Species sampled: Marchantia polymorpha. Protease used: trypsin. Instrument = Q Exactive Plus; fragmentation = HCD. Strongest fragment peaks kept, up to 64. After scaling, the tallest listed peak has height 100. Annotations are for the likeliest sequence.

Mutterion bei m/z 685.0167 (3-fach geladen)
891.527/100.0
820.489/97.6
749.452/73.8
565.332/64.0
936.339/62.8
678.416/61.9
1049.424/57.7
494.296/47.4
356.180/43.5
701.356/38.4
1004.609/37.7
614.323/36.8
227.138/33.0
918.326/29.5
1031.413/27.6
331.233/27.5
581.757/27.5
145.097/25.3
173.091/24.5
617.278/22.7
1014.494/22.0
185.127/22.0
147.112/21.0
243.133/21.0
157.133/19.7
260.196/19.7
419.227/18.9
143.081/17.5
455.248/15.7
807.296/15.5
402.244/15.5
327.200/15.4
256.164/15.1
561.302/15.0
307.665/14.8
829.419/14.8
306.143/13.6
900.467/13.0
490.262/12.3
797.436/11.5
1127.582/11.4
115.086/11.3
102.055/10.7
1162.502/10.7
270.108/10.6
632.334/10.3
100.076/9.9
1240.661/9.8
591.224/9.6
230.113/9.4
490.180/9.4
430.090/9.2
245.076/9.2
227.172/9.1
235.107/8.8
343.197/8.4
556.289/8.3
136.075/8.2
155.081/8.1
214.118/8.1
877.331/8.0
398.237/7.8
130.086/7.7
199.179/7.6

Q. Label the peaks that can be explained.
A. y1 at 147.112 | y2 at 260.196 | y3 at 331.233 | y4 at 494.296 | y5 at 565.332 | y6 at 678.416 | y7 at 749.452 | y8 at 820.489 | y9 at 891.527 | y10 at 1004.609 | b2 at 173.091 | b5 at 490.180 | b6 at 591.224 | b8 at 807.296 | b9 at 936.339 | b10 at 1049.424 | b11 at 1162.502 | y1-NH3 at 130.086 | b2-H2O at 155.081 | b3-H2O at 270.108 | b9-H2O at 918.326 | b10-H2O at 1031.413 | a2 at 145.097 | internal AA-CO at 115.086 | internal AA at 143.081 | internal LA-CO at 157.133 | internal LA at 185.127 | internal IL-CO at 199.179 | internal AAA at 214.118 | internal IL at 227.172 | internal AY at 235.107 | internal EI at 243.133 | internal DE at 245.076 | internal LAA at 256.164 | internal AYA at 306.143 | internal LAAA at 327.200 | internal AIAY at 419.227 | imm(E) at 102.055 | imm(Y) at 136.075

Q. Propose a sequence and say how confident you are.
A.
* ATDSDTTDEILAAAIAYALK	high, 99%

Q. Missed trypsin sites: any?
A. Count: 0.